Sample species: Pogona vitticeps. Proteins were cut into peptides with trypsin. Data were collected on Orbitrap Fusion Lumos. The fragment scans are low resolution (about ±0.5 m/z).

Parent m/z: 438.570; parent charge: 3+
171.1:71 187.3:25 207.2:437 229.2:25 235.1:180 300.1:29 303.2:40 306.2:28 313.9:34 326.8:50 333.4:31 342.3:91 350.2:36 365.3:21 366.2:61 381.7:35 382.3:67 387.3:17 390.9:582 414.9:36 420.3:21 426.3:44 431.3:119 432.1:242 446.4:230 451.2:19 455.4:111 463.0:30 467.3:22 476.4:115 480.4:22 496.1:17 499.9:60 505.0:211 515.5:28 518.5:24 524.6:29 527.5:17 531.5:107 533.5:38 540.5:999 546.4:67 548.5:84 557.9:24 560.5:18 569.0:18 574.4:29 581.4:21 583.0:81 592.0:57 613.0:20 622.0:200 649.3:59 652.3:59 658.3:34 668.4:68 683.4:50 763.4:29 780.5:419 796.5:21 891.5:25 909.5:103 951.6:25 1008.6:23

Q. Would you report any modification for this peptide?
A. Modifications to report: none.

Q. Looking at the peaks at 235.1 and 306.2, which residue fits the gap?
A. The observed gap, 71.1, agrees with the residue mass of alanine (A), 71.0.

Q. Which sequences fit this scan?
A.
  AYAVEPHDKRK, probability 99%

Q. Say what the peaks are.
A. 207.2 is a2; 235.1 is b2; 303.2 is y2; 306.2 is b3; 342.3 is y5^2; 390.9 is y6^2; 431.3 is y3; 446.4 is y7-H2O^2; 455.4 is y7^2; 505.0 is y8^2; 531.5 is y9-H2O^2; 540.5 is y9^2; 546.4 is y4; 622.0 is y10^2; 683.4 is y5; 763.4 is y6-NH3; 780.5 is y6; 891.5 is y7-H2O; 909.5 is y7; 1008.6 is y8

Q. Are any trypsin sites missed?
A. Cleavage did not occur after K9 and R10; the total is 2.

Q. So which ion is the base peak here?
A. The ion at m/z 540.5 is y9^2, corresponding to the last 9 residues (AVEPHDKRK), charge 2+.